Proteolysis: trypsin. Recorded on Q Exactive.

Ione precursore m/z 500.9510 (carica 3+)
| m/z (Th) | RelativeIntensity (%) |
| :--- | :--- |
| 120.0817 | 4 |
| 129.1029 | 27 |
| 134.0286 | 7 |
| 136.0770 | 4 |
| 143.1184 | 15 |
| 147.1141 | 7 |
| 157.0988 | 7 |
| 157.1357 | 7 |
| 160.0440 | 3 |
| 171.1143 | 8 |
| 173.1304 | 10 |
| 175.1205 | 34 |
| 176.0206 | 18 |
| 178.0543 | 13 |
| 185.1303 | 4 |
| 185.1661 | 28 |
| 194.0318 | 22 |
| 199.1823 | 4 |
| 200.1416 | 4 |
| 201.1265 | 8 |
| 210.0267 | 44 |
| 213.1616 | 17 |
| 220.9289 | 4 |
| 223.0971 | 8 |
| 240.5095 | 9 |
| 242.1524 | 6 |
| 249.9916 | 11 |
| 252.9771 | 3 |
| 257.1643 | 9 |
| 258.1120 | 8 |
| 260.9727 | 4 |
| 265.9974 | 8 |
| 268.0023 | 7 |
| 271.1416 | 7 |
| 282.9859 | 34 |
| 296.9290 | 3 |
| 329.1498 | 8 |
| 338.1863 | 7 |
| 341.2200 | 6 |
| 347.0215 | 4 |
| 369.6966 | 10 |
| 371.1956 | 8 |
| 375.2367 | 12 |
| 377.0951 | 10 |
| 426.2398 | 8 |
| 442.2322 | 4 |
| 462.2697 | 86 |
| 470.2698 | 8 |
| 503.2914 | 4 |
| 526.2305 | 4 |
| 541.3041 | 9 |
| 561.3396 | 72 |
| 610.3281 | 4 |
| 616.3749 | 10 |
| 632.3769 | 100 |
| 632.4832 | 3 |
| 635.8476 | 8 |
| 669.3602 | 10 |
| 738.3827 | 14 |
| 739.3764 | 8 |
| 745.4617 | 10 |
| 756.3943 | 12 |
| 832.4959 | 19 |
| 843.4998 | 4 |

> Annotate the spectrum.
y1 = 175.1205; y3 = 375.2367; y4 = 462.2697; y5 = 561.3396; y6 = 632.3769; y7 = 745.4617; y8 = 832.4959; b2 = 213.1616; b3 = 341.2200; b5 = 541.3041; b6 = 669.3602; b7 = 756.3943; y2-NH3 = 257.1643; y12-H2O²⁺ = 635.8476; b7-H2O = 738.3827; a2 = 185.1661; int(AV-CO) = 143.1184; int(LA-CO) = 157.1357; int(AV) = 171.1143; int(SL-CO) = 173.1304; int(LA) = 185.1303; int(SL) = 201.1265; int(LQ) = 242.1524; int(QE) = 258.1120; int(QEA) = 329.1498; int(LQE) = 371.1956; int(LQEA) = 442.2322

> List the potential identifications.
#1 VLQEAQSLAVSTVR (near certain)